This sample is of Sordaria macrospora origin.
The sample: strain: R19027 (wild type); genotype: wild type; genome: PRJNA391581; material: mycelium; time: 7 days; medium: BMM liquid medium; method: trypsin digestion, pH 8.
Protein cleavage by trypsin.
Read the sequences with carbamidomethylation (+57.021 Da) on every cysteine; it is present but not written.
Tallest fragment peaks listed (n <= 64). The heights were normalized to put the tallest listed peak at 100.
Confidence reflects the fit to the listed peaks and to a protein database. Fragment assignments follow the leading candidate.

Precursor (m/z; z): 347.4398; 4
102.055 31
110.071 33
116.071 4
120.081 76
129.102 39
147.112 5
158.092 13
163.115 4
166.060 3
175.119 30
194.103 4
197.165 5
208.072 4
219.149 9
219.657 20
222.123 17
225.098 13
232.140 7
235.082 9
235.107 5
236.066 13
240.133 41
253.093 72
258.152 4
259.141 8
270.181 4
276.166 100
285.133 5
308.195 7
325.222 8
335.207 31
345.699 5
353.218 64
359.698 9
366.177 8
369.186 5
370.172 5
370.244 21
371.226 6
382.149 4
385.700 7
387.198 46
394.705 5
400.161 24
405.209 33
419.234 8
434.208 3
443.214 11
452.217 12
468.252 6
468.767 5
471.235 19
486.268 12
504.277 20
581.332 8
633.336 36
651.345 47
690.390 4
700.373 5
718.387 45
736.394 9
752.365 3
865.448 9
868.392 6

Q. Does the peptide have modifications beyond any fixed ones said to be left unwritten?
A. No.

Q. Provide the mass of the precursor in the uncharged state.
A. M = (m/z − 1.00728) × 4 = 1385.730 Da.

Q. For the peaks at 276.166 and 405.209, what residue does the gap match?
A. The peaks are 129.043 apart, matching glutamate (E) with residue mass 129.043.

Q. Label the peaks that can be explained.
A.
m/z 175.119: y(1)
m/z 276.166: y(2)
m/z 405.209: y(3)
m/z 504.277: y(4)
m/z 651.345: y(5)
m/z 394.705: y(6)++
m/z 452.217: y(7)++
m/z 371.226: b(3)
m/z 736.394: b(6)
m/z 158.092: y(1)-NH3
m/z 259.141: y(2)-NH3
m/z 387.198: y(3)-H2O
m/z 194.103: y(3)-H2O++
m/z 486.268: y(4)-H2O
m/z 633.336: y(5)-H2O
m/z 385.700: y(6)-H2O++
m/z 443.214: y(7)-H2O++
m/z 240.133: b(2)-H2O
m/z 353.218: b(3)-H2O
m/z 581.332: b(5)-H2O
m/z 718.387: b(6)-H2O
m/z 359.698: b(6)-H2O++
m/z 865.448: b(7)-H2O
m/z 102.055: a(1)
m/z 225.098: DH-CO internal
m/z 253.093: DH internal
m/z 285.133: HF internal
m/z 366.177: IDH internal
m/z 400.161: DHF internal
m/z 110.071: imm(H)
m/z 120.081: imm(F)

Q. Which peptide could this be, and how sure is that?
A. EKLIDHFVETR [0.99]